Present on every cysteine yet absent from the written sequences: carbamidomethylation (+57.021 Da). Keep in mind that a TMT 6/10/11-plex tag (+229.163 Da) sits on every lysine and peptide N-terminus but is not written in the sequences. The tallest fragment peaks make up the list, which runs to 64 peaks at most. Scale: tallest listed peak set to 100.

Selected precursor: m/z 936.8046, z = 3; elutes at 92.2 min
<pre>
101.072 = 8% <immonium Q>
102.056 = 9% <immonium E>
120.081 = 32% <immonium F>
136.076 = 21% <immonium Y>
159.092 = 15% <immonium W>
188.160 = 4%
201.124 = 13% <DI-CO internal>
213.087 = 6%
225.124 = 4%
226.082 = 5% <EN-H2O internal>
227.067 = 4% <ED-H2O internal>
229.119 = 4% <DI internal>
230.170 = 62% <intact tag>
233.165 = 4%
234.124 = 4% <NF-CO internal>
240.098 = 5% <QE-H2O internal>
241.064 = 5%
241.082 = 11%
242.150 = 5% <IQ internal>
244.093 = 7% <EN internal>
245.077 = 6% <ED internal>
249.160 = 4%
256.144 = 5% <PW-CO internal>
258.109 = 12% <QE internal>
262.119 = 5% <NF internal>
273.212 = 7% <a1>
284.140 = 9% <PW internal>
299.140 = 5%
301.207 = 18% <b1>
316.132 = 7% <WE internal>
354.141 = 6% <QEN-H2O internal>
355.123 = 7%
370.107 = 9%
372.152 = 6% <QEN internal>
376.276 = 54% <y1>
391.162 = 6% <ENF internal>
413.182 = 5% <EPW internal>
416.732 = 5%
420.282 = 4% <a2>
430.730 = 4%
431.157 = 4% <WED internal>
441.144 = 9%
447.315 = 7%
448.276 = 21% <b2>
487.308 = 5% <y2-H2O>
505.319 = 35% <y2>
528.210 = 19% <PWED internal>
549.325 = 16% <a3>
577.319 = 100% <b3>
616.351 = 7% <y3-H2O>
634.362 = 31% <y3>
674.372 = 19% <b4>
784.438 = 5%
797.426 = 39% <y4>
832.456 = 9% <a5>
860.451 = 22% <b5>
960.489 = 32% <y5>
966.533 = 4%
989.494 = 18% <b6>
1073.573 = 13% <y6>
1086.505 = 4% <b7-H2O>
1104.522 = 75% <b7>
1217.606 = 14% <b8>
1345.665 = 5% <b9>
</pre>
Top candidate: AFEPWEDIQENFLYYEEK
Reliability: 99%
PTMs: only the fixed ones; Elemental formula: C127[13C]8H188N24[15N]2O39; Calculated mass: 2807.3736 Da; Precursor mass error: +6.5 ppm; Backbone bonds with an ion: 15 of 17; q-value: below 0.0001; Order not shown by the fragments: E10-F12

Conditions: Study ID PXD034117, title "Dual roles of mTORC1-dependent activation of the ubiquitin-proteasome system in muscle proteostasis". Sample organism: Mus musculus. The sample: material: skeletal muscle. The peptides result from digestion with trypsin. What were the spectra measured on? Q Exactive HF.